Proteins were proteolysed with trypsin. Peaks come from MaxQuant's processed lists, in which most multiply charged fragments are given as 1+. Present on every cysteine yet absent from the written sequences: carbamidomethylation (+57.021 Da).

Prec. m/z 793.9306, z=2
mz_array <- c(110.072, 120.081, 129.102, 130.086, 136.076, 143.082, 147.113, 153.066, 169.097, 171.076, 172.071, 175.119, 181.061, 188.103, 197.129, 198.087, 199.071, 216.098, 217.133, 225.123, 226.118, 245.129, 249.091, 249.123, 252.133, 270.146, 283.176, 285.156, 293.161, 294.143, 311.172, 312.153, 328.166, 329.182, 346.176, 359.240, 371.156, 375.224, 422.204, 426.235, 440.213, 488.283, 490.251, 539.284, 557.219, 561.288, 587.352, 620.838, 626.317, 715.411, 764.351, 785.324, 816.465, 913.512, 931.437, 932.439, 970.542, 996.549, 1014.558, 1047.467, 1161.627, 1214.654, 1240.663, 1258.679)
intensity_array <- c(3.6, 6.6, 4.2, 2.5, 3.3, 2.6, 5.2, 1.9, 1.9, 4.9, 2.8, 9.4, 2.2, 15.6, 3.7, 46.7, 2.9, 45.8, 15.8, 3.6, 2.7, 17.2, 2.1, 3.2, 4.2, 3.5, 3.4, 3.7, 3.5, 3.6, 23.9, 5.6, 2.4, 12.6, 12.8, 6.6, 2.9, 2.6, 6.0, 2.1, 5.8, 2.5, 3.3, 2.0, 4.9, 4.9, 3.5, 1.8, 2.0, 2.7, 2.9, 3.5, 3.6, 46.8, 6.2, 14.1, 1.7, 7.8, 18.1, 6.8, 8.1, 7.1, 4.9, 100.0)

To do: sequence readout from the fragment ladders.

The neutral mass of the precursor (m/z 793.9306, 2+) is 1585.847 Da.

Reading the y ions from the C-terminus, with water plus a proton (19.018) as the start:
y1 175.119: +156.101 = R
y3 359.240: +184.121 = a gap (could be A + L/I, in either order)
y4 488.283: +129.043 = E
y5 587.352: +99.069 = V
y6 715.411: +128.059 = Q
y7 816.465: +101.054 = T
y8 913.512: +97.047 = P
y9 1014.558: +101.046 = T
y10 1161.627: +147.069 = F
y11 1258.679: +97.052 = P
Going from the last y ion to the whole peptide (MH+): 328.17 = a gap (residues unknown)

b series (read from the N-terminus; start 1.007, a proton):
b2 216.098: +215.091 = a gap (could be N + T, or Q + S, in either order)
b3 329.182: +113.084 = L/I
b4 426.235: +97.053 = P

Combined: [215.091]LPFTPTQVE[184.121]R. These steps give only the mass of each gap. L stands for leucine or isoleucine, which have the same mass.

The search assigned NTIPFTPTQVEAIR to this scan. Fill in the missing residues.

215.091 Da is NT, whose residues add up to 215.091.
184.121 Da is AI, whose residues add up to 184.121.
The whole peptide comes to 1585.846 Da, against 1585.847 measured.

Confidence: very strong
Marked peaks:
  175.12 y1 +R
  359.24 y3 +AI
  488.28 y4 +E
  587.35 y5 +V
  715.41 y6 +Q
  816.47 y7 +T
  913.51 y8 +P
  1014.56 y9 +T
  1161.63 y10 +F
  1258.68 y11 +P
  216.10 b2 +NT
  329.18 b3 +I
  426.24 b4 +P
  996.55 y9-H2O
  1240.66 y11-H2O
  620.84 y11-H2O²⁺
  198.09 b2-H2O
  199.07 b2-NH3
  311.17 b3-H2O
  312.15 b3-NH3
  188.10 a2
  217.13 internal PF-CO
  245.13 internal PF
  249.12 internal FT
  328.17 internal PFT-H2O
  346.18 internal PFT
  626.32 internal PTQVEA
  120.08 immonium F